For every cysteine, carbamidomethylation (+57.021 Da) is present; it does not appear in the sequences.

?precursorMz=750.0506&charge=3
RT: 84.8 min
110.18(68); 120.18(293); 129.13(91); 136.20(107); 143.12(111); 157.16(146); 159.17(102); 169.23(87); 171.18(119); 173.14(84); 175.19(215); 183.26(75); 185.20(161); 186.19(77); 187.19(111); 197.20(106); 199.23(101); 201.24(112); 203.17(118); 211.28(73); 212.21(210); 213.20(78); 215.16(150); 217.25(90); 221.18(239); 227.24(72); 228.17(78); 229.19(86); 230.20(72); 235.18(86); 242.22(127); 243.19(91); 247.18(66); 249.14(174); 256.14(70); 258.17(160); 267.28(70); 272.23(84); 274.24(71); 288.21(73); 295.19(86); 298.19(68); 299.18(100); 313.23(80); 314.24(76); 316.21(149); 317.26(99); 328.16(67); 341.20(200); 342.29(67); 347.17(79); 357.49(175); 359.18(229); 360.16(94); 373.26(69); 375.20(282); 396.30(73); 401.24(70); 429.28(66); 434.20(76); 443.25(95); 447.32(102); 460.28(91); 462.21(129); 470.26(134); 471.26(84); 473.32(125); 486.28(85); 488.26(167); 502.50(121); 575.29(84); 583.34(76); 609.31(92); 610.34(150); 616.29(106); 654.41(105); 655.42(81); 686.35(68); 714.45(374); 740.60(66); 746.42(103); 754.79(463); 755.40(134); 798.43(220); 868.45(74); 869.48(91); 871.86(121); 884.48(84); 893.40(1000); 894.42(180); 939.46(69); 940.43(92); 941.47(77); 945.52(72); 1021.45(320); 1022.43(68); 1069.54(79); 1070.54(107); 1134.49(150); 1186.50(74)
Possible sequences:
#1 SGITFFSPNYLQPWHNALR, 0.99
Molecular formula: C106H150N28O27
Monoisotopic mass: 2247.1225 Da
Mass error: +3.3 ppm
Explained intensity: 35%
Measured neutral mass: 2247.130 Da
What each peak is: 175.19 (y1), 288.21 (y2), 473.32 (y4), 610.34 (y5), 893.40 (y7), 447.32 (y7²⁺), 1021.45 (y8), 1134.49 (y9), 754.79 (y12²⁺), 798.43 (y13²⁺), 871.86 (y14²⁺), 258.17 (b3), 488.26 (b5-H2O), 341.20 (y3-H2O or b4-H2O), 359.18 (y3 or b4), 110.18 (Imm-H), 120.18 (Imm-F), 159.17 (Imm-W), 894.42 (y7 iso1), 1022.43 (y8 iso1)

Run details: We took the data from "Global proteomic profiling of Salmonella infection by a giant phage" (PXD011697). The sample derives from Salmonella phage SPN3US. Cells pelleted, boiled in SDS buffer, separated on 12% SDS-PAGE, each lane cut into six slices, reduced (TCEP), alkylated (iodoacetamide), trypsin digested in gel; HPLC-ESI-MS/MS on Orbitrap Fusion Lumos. Recorded for this sample: material: cells; medium: M9CA medium with glucose. Protein digestion was performed with trypsin. Acquired on Orbitrap Fusion Lumos. Expect fragment mass errors of up to 0.5 m/z.